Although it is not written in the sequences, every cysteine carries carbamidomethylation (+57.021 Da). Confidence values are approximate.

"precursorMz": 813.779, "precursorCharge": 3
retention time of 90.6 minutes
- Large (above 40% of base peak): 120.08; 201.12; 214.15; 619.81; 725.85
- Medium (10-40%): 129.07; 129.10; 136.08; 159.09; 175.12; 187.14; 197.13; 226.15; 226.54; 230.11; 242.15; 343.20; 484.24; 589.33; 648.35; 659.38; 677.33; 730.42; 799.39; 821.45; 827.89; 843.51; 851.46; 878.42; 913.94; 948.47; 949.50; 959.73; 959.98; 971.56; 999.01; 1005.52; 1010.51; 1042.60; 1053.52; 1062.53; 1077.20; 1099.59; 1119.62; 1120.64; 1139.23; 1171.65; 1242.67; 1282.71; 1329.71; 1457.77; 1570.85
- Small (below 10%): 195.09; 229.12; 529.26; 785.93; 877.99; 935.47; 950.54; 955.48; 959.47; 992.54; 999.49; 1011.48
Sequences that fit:
* QIVDTQLAIQSAEAQIAELNKR [very high]
Elemental formula: C104H179N31O36
Monoisotopic mass: 2438.3129 Da
Order not fixed by the main ion series: Q1-I2, V3-D4, T5-Q6, E18-K21
Fragment matches: y1 = 175.12, a2 = 214.15, b2 = 242.15, internal TQL = 343.20, y5 = 659.38, y6 = 730.42, y14++ = 785.93, y15++ = 821.45, y7 = 843.51, b8-H2O = 851.46, y16++ = 877.99, y8 = 971.56, y18++ = 992.54, y9 = 1042.60, y20++ = 1099.59, y10 = 1171.65, y11 = 1242.67, y12 = 1329.71, y13 = 1457.77, y14 = 1570.85

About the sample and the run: Organism: Fervidobacterium pennivorans DSM 9078. Sample conditions: strain: DSM 9078; genome: CP003260. Enzyme used for proteolysis: trypsin. What were the spectra measured on? Orbitrap Exploris 480.